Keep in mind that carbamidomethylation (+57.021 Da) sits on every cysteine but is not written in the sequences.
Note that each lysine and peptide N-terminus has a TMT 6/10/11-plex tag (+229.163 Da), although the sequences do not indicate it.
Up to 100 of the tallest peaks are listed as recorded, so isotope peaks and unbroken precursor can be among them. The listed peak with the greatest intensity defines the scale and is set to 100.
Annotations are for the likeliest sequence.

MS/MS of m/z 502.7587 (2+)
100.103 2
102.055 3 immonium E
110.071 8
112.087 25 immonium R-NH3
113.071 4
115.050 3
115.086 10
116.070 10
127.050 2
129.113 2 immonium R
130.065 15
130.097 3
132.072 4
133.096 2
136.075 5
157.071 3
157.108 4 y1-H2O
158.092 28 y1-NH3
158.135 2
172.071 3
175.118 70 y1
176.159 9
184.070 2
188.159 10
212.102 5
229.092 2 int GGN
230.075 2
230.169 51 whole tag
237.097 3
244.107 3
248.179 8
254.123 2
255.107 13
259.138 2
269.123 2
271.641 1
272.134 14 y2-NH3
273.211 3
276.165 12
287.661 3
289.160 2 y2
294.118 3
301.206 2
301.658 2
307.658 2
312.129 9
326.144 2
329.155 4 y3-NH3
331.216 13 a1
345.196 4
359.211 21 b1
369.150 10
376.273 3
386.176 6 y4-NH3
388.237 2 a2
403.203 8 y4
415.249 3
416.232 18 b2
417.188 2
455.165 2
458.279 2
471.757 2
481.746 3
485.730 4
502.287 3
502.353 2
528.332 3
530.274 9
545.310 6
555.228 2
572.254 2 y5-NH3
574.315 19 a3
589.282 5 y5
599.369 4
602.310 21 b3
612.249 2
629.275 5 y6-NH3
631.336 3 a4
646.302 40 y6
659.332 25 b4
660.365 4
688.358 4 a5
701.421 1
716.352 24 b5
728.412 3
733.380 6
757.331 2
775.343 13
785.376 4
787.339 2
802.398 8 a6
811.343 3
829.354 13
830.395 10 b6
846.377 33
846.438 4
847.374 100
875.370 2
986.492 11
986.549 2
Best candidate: EGWGGNR
Certainty: 99%
Modified residues: only the fixed ones; Chemical formula: C40[13C]4H66N13[15N]O13; Error: -1.0 ppm; Share of listed intensity explained: 50%; Bonds covered: 6 of 6; From protein: RNA helicase (NEMVEDRAFT_v1g235676, A7SM49); Organism: Nematostella vectensis; Observed mass: 1003.503 Da

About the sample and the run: The sample was prepared from Nematostella vectensis. Sample conditions: material: decellularized mesoglea (extracellular matrix). The protease here was trypsin. Data acquired on Q Exactive.